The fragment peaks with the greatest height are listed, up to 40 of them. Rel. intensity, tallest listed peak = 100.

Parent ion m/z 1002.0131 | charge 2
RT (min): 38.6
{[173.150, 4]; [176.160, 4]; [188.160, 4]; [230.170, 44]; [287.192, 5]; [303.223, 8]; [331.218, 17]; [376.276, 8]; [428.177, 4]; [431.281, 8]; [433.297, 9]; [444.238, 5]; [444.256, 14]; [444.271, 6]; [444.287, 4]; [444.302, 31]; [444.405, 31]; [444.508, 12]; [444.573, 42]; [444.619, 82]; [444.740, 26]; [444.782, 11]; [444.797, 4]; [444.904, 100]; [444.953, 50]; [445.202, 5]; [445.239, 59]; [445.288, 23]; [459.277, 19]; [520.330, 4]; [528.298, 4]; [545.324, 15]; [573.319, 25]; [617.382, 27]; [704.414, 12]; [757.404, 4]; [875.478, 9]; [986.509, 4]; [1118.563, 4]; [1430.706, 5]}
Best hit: [TMT6plex]-TQNPSQDQGNSPSGK[TMT6plex]
Match confidence: very high
Next best: -
Modified residues: a TMT 6/10/11-plex tag on the N-terminus and a TMT 6/10/11-plex tag on K15
Formula: C76[13C]8H137N23[15N]2O31
Error: -0.2 ppm
Explained intensity: 30%
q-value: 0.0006
Measured neutral mass: 2002.012 Da
Peptide ends: one end was not made by the enzyme
Order taken from the database: P4-S5, D7-Q8, G9-N10
Peak identities:
  376.276 y1
  433.297 y2
  520.330 y3
  617.382 y4
  704.414 y5
  875.478 y7
  1118.563 y9
  1430.706 y12
  331.218 b1
  459.277 b2
  573.319 b3
  757.404 b5
  986.509 y8-17
  303.223 a1
  431.281 a2
  545.324 a3
  428.177 internal PSQD
  230.170 tag ion

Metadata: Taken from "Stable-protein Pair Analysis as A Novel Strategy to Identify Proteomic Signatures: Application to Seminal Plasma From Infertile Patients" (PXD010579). The sample was obtained from Homo sapiens. Cell-free seminal plasma; reduction with TCEP, alkylation with IAA, acetone precipitation, trypsin digestion; TMT 10-plex labelling, C18 clean-up; nano-LC C18 320 min gradient on LTQ-Orbitrap Velos, positive mode, top-50 HCD MS2. Sample details: material: seminal plasma. Proteins were subjected to digestion with trypsin. Note that the data were acquired on LTQ Orbitrap Velos with HCD fragmentation.